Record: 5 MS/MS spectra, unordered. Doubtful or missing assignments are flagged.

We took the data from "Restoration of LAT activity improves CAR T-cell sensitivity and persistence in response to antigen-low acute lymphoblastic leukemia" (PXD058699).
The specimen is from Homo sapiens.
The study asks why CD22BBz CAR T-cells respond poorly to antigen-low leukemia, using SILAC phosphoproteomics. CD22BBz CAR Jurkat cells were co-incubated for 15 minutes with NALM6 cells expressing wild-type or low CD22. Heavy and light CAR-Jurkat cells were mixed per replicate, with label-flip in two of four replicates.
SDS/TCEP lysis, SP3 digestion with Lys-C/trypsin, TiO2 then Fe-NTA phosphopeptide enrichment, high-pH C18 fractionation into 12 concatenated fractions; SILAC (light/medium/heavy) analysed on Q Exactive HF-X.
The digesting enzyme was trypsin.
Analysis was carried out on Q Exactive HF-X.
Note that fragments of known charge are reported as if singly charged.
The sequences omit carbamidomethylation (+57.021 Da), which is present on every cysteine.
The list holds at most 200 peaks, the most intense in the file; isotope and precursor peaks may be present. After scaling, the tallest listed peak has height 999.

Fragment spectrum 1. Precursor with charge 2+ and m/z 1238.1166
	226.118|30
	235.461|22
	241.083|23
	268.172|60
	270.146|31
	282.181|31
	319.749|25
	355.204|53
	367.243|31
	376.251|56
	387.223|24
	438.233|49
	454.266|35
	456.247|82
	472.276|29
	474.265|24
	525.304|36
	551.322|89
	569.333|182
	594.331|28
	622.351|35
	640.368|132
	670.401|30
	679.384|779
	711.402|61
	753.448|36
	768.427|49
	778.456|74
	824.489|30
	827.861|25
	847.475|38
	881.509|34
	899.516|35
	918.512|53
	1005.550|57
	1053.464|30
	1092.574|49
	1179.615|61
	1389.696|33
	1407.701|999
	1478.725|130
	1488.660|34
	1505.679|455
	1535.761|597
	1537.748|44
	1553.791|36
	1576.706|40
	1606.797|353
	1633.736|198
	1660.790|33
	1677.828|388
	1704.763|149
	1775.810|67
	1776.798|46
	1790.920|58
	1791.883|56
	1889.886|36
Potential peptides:
1) LSVSSLLAAGAPMSSSAS[+79.9663]VPNLSSR[+6.0201] | very likely
Modifications: phosphorylation on S18 and a heavy SILAC label on R25
Precursor error: +0.1 ppm
Bond coverage: 10 of 24
Neutral mass: 2474.219 Da
Residues whose order the peaks leave open: L1-S4, S5-L7, P12-S18, P20-L22, S24-R25
Fragment assignments: 268.172 [y_2], 355.204 [y_3], 679.384 [y_6], 778.456 [y_7], 1505.679 [y_14], 1576.706 [y_15], 1633.736 [y_16], 1704.763 [y_17], 1775.810 [y_18], 387.223 [b_4], 899.516 [b_10], 847.475 [y_8-H3PO4], 918.512 [y_9-H3PO4], 1005.550 [y_10-H3PO4], 1092.574 [y_11-H3PO4], 1179.615 [y_12-H3PO4], 1407.701 [y_14-H3PO4], 1488.660 [y_14-NH3], 1478.725 [y_15-H3PO4], 1535.761 [y_16-H3PO4], 1606.797 [y_17-H3PO4], 1677.828 [y_18-H3PO4], 1790.920 [y_19-H3PO4], 282.181 [b_3-H2O], 456.247 [b_5-H2O], 569.333 [b_6-H2O], 753.448 [b_8-H2O], 824.489 [b_9-H2O], 881.509 [b_10-H2O], 226.118 [int. GAP]

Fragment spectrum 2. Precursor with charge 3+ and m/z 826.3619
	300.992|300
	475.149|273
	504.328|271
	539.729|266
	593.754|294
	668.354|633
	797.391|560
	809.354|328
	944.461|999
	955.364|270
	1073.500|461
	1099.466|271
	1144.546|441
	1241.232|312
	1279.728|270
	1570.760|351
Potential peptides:
1) EM[+15.9949]DTAR[+6.0201]T[+79.9663]PLSEAEFEEIMNR[+6.0201] | toss-up
2) EM[+15.9949]DT[+79.9663]AR[+6.0201]TPLSEAEFEEIMNR[+6.0201] | long shot
Neutral mass: 2476.064 Da
Fragment assignments (best match): 668.354 [y_5], 797.391 [y_6], 944.461 [y_7], 1073.500 [y_8], 1144.546 [y_9], 1570.760 [y_13], 475.149 [b_4-H2O], 809.354 [b_7-H3PO4], 1099.466 [b_9-H2O], 593.754 [b_10-H2O^2]

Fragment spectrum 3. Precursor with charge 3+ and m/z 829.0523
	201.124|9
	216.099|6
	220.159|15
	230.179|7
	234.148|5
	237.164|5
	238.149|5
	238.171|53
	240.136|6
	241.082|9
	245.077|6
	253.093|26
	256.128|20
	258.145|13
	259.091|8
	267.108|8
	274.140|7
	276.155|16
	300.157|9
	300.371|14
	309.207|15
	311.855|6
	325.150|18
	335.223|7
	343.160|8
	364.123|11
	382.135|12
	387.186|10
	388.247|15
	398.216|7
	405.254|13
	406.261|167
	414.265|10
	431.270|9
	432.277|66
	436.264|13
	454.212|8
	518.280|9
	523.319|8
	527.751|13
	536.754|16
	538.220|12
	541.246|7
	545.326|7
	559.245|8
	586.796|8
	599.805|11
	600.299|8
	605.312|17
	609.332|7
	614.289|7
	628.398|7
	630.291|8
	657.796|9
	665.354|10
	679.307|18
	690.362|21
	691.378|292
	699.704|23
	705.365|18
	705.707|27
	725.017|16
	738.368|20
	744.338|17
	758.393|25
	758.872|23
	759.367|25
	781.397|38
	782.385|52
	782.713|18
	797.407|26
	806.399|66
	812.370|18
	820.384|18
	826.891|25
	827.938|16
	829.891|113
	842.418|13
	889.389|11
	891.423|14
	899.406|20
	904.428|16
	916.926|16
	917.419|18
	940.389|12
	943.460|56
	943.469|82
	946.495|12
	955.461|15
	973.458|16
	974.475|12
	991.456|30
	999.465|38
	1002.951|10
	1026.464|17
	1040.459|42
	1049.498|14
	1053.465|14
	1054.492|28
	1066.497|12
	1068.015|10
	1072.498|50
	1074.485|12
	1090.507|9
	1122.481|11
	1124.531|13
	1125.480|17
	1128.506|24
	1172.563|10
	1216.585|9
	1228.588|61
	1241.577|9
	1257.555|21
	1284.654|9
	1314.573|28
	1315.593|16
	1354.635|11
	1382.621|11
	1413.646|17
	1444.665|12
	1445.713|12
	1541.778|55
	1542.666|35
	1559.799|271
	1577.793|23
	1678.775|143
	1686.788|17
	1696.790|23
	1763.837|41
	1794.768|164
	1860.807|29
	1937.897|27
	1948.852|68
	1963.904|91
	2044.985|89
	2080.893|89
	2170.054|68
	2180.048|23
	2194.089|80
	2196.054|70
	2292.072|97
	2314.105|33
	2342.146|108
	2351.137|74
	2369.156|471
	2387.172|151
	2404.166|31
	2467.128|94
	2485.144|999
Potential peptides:
1) TATS[+79.9663]PK[+4.0251]ETVEEGVEHDPGMPASK[+4.0251] | likely
2) T[+79.9663]ATSPK[+4.0251]ETVEEGVEHDPGMPASK[+4.0251] | long shot
3) TAT[+79.9663]SPK[+4.0251]ETVEEGVEHDPGMPASK[+4.0251] | long shot
Neutral mass: 2484.135 Da
Fragment assignments (best match): 238.171 [y_2], 309.207 [y_3], 406.261 [y_4], 691.378 [y_7], 806.399 [y_8], 943.460 [y_9], 1072.498 [y_10], 536.754 [y_10^2], 1228.588 [y_12], 1686.788 [y_16], 974.475 [y_18^2], 2044.985 [y_19], 274.140 [b_3], 999.465 [b_9], 1128.506 [b_10], 1257.555 [b_11], 1314.573 [b_12], 657.796 [b_12^2], 1413.646 [b_13], 1542.666 [b_14], 1794.768 [b_16], 1948.852 [b_18], 1040.459 [b_19^2], 220.159 [y_2-H2O], 388.247 [y_4-H2O], 1054.492 [y_10-H2O], 527.751 [y_10-H2O^2], 899.406 [y_17-H2O^2], 256.128 [b_3-H2O], 343.160 [b_4-H3PO4], 1216.585 [b_12-H3PO4], 1696.790 [b_16-H3PO4], 991.456 [b_19-H3PO4^2], 2485.144 [precursor], 364.123 [int. EHD-H2O], 382.135 [int. EHD], 454.212 [int. PGMPA], 541.246 [int. PGMPAS]

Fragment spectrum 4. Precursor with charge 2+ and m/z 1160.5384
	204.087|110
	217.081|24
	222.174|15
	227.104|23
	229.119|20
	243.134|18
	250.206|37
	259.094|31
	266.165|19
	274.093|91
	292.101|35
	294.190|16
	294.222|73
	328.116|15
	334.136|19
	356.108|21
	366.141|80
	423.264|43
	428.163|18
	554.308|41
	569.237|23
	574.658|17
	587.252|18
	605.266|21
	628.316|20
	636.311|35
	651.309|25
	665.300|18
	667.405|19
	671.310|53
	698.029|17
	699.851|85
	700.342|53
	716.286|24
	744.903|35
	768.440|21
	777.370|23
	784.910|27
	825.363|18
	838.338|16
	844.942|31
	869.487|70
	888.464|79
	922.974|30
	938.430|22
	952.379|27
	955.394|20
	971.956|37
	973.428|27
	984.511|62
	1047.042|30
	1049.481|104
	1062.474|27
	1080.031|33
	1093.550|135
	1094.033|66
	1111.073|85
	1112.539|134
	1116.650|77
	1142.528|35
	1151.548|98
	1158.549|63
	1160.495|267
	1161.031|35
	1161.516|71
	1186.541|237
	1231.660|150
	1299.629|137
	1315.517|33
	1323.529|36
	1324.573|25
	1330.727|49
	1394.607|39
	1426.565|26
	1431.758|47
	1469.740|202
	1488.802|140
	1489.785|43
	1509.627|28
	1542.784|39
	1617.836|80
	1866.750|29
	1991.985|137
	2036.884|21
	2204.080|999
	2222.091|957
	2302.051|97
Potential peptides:
1) ETFS[+79.9663]SAEGTVDK[+4.0251]DTTIMELR[+6.0201] | very likely
Modifications: phosphorylation on S4, a SILAC label on K12 and a heavy SILAC label on R20
Precursor error: +1.5 ppm
Bond coverage: 15 of 19
Neutral mass: 2319.062 Da
Residues whose order the peaks leave open: E1-F3, T15-I16, L19-R20
Fragment assignments: 294.222 [y_2], 423.264 [y_3], 554.308 [y_4], 768.440 [y_6], 869.487 [y_7], 984.511 [y_8], 1116.650 [y_9], 1231.660 [y_10], 1330.727 [y_11], 1431.758 [y_12], 1488.802 [y_13], 744.903 [y_13^2], 1617.836 [y_14], 844.942 [y_15^2], 888.464 [y_16^2], 971.956 [y_17^2], 922.974 [y_17-H3PO4^2], 1991.985 [y_18-H3PO4], 1047.042 [y_19-H3PO4^2], 605.266 [b_6-H3PO4], 1151.548 [precursor-H2O^2]

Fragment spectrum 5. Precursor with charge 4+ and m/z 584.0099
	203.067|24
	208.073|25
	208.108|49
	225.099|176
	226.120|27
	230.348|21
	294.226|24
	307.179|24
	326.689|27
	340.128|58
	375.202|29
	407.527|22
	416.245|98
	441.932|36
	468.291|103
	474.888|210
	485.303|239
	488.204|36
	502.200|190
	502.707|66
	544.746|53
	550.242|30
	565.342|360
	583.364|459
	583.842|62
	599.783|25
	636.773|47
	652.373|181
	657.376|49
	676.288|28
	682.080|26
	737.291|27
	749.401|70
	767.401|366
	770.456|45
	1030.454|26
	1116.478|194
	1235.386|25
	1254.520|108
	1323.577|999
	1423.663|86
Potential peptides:
1) SHDFYSHELSS[+79.9663]PVDSPSSLR[+6.0201] | very likely
2) SHDFYSHELS[+79.9663]SPVDSPSSLR[+6.0201] | long shot
Modifications: phosphorylation on S11 and a heavy SILAC label on R20
Precursor error: +0.0 ppm
Bond coverage: 10 of 19
Neutral mass: 2332.010 Da
Residues whose order the peaks leave open: S1-H2, F4-S6, H7-E8, S10-V13, L19-R20
Fragment assignments (best match): 294.226 [y_2], 468.291 [y_4], 565.342 [y_5], 652.373 [y_6], 326.689 [y_6^2], 767.401 [y_7], 225.099 [b_2], 340.128 [b_3], 737.291 [b_6], 502.200 [b_8^2], 1116.478 [b_9], 375.202 [y_7-H2O^2], 636.773 [b_11-H3PO4^2], 203.067 [int. DS]